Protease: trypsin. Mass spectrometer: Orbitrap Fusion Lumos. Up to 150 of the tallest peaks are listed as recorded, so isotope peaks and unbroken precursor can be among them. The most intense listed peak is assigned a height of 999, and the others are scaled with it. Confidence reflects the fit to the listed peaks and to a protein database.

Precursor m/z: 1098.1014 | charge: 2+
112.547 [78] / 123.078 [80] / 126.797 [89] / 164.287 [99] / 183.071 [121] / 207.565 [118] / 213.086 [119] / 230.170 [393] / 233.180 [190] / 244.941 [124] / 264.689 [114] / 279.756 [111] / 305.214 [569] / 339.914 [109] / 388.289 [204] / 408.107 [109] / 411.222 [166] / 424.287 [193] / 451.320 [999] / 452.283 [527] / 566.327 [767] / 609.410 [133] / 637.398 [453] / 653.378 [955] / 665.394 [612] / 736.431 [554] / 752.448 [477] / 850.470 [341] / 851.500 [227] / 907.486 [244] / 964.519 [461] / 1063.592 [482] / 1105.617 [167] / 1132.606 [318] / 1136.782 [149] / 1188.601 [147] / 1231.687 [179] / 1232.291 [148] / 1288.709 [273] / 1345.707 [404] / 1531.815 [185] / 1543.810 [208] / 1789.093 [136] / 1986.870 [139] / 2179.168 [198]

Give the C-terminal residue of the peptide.
Lysine, symbol K.

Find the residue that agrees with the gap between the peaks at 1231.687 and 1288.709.
The spacing comes out at 57.022. That corresponds to glycine (G), residue mass 57.021.

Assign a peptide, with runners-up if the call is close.
[+304.2071]-FNVANGGPAPDVVSDK[+304.2071]
Estimated probability: 99%

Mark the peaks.
internal-PD (213.086); cleaved tag (305.214); internal-PDVV (411.222); a1 (424.287); y1 (451.320); b1 (452.283); b2 (566.327); a3 (637.398); y3 (653.378); b3 (665.394); b4 (736.431); y4 (752.448); b5 (850.470); b6 (907.486); b7 (964.519); y7 (1063.592); b9 (1132.606); y9 (1231.687); y10 (1288.709)

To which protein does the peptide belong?
Phosphoglucomutase-like protein 5 (Pgm5, Q8BZF8), residues 136 to 151.

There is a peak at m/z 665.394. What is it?
The ion observed at m/z 665.394 is b3. It represents the first 3 residues (FNV), charge 1+.

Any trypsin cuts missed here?
No missed cleavages.